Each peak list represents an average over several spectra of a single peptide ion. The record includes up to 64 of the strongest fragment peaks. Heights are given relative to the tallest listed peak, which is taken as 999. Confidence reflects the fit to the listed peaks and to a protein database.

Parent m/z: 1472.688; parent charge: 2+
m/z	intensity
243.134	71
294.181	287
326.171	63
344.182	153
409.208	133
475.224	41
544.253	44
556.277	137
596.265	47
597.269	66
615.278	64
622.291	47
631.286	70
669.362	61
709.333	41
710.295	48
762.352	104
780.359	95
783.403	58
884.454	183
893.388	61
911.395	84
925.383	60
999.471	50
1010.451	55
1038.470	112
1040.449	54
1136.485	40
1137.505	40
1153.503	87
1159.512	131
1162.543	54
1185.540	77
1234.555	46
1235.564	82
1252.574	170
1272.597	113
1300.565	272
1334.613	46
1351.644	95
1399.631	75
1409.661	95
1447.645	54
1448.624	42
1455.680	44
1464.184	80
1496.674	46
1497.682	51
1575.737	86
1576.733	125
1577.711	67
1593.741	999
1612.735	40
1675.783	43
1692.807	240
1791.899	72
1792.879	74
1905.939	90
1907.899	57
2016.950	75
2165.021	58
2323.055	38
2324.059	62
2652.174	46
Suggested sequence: IETMFSAMQNVVPSHLC[Carbamidomethyl]DTNLFDFK (confident, 99%)
Modified residues: carbamidomethylation on C17
Elemental formula: C130H198N32O40S3
Explained intensity: 74%
Protein match: tRNA-cytidine(32) 2-sulfurtransferase (ttcA, P76055)
Protein positions: 239-263
Species: Escherichia coli
Residues whose order the peaks leave open: I1-E2
Annotation:
243.134,b_2
294.181,y_2
326.171,b_3-H2O
344.182,b_3
409.208,y_3
475.224,b_4
556.277,y_4
622.291,b_5
669.362,y_5
709.333,b_6
710.295,int(PSHLC[Carbamidomethyl]D)
762.352,b_7-H2O
780.359,b_7
783.403,y_6
884.454,y_7
893.388,b_8-H2O
911.395,b_8
999.471,y_8
1136.485,b_10-NH3
1137.505,b_10-NH3 M+1
1153.503,b_10
1159.512,y_9
1234.555,b_11-H2O
1252.574,b_11
1272.597,y_10
1334.613,b_12-NH3
1351.644,b_12
1399.631,b_24²⁺
1409.661,y_11
1464.184,p-NH3²⁺
1496.674,y_12
1497.682,y_12 M+1
1575.737,y_13-H2O
1576.733,y_13-H2O M+1
1577.711,y_13-H2O M+2
1593.741,y_13
1675.783,y_14-NH3
1692.807,y_14
1905.939,y_16
2016.950,y_17-NH3
2165.021,y_18

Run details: The material is from Escherichia coli. Fragmentation was done with HCD.